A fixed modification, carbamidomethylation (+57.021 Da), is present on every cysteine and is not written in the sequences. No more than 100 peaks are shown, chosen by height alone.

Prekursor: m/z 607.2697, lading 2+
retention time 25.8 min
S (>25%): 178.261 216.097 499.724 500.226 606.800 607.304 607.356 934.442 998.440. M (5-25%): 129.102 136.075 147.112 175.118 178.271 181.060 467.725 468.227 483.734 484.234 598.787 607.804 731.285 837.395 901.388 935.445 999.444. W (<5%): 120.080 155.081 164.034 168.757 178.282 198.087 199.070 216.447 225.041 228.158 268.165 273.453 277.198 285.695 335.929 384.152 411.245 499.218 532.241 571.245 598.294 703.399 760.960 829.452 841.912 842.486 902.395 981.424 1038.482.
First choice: SQPGLCNM(+15.99)YK
Chance of being right: 99%
Modifications: oxidation on M8 | Formula: C50H80N14O17S2 | Error: -1.6 ppm | Share of listed intensity explained: 52% | Bonds covered: 4 of 9 | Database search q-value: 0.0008 | From protein: Myelin basic protein (MBP, A0A8I5NVH2) | Protein positions: 222-231
Peak assignments: 147.112: y1, 731.285: y5, 901.388: y7, 998.440: y8, 499.724: y8(2+), 216.097: b2, 129.102: y1-H2O, 837.395: y7-CH4SO, 934.442: y8-CH4SO, 467.725: y8-CH4SO(2+), 198.087: b2-H2O, 199.070: b2-NH3, 155.081: internal PG, 268.165: internal PGL, 136.075: imm Y, 468.227: y8-CH4SO(2+)+i, 500.226: y8(2+)+i, 902.395: y7+i, 935.445: y8-CH4SO+i, 999.444: y8+i

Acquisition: The peptides result from digestion with trypsin. Instrument: Orbitrap Fusion Lumos, HCD.